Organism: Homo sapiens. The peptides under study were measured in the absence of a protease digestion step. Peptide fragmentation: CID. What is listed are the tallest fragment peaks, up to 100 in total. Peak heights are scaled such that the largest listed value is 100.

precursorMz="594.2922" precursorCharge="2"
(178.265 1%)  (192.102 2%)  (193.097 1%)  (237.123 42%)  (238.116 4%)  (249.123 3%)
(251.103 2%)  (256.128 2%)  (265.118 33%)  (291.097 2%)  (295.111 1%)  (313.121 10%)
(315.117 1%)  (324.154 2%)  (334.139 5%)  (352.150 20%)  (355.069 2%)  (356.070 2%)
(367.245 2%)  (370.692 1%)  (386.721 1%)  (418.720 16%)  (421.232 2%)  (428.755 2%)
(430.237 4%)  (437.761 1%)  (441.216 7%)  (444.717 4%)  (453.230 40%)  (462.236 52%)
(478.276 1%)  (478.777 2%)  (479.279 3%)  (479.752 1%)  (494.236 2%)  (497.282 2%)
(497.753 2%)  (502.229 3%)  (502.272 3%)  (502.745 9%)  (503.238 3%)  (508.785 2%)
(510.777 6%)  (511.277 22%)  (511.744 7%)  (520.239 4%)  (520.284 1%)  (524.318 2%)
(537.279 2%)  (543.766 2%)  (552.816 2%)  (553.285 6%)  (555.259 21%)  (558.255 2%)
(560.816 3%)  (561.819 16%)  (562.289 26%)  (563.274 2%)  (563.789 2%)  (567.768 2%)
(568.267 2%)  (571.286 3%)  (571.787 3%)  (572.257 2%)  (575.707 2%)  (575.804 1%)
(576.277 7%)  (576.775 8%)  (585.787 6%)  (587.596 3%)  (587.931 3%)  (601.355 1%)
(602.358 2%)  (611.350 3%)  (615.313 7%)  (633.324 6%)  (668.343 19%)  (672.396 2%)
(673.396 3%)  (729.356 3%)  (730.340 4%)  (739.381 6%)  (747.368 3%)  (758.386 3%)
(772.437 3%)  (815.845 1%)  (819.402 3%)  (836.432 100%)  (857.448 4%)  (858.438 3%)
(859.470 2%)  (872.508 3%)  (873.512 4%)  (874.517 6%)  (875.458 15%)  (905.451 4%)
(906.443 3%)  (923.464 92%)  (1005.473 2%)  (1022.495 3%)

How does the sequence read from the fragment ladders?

Precursor neutral mass is 1186.570 Da (m/z 594.2922, charge state 2+).

y series read C-terminus first; origin at water plus a proton (19.018):
y2 313.121: +294.103 = possibly F + M(+15.99), or M + Y
y3 441.216: +128.095 = K
y4 555.259: +114.043 = N
y5 668.343: +113.084 = L/I
y6 739.381: +71.038 = A
y7 836.432: +97.051 = P
y8 923.464: +87.032 = S
Between the last y ion and the whole peptide (MH+): 264.11 = possibly T + Y

b ladder from the N-terminus, baseline proton = 1.007:
b2 265.118: +264.111 = possibly T + Y
b3 352.150: +87.032 = S
b5 520.239: +168.089 = possibly A + P
b6 633.324: +113.085 = L/I
b7 747.368: +114.044 = N
b8 875.458: +128.090 = K
b9 1022.495: +147.037 = M(+15.99)
Last b ion to whole peptide (MH+, less water): 147.07 = F

Partial sequence: <gap 264.111>SPALNKM(ox)F. Leu and Ile weigh the same, so both are written L.

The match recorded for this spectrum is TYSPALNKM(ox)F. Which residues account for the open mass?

Gap 264.111 -> TY (264.111)
The whole peptide comes to 1186.569 Da, against 1186.570 measured.

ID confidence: very strong, 99%
Peaks accounted for: y2 at 313.121, y3 at 441.216, y4 at 555.259, y5 at 668.343, y6 at 739.381, y7 at 836.432, y7++ at 418.720, y8 at 923.464, y8++ at 462.236, y9++ at 543.766, b2 at 265.118, b3 at 352.150, b5 at 520.239, b6 at 633.324, b7 at 747.368, b8 at 875.458, b9 at 1022.495, y2-CH4SO at 249.123, y2-H2O at 295.111, y7-CH4SO at 772.437, y7-NH3 at 819.402, y7-CH4SO++ at 386.721, y8-CH4SO at 859.470, y8-H2O at 905.451, y8-NH3 at 906.443, y8-CH4SO++ at 430.237, y8-H2O++ at 453.230, b3-H2O at 334.139, b5-H2O at 502.229, b6-H2O at 615.313, b7-H2O at 729.356, b7-NH3 at 730.340, b8-H2O at 857.448, b8-NH3 at 858.438, b9-NH3 at 1005.473, b9-H2O++ at 502.745, b9-NH3++ at 503.238, a2 at 237.123, a3 at 324.154, p-CH4SO++ at 562.289, internal SPA-H2O at 238.116, internal YS at 251.103, internal SPA at 256.128, internal PALNK at 524.318
Further peaks fit a co-eluting peptide: LPRPHASIM(ox)F, 2+, precursor 592.82. Ions: b3 at 367.245, b5 at 601.355, b6 at 672.396, b8 at 872.508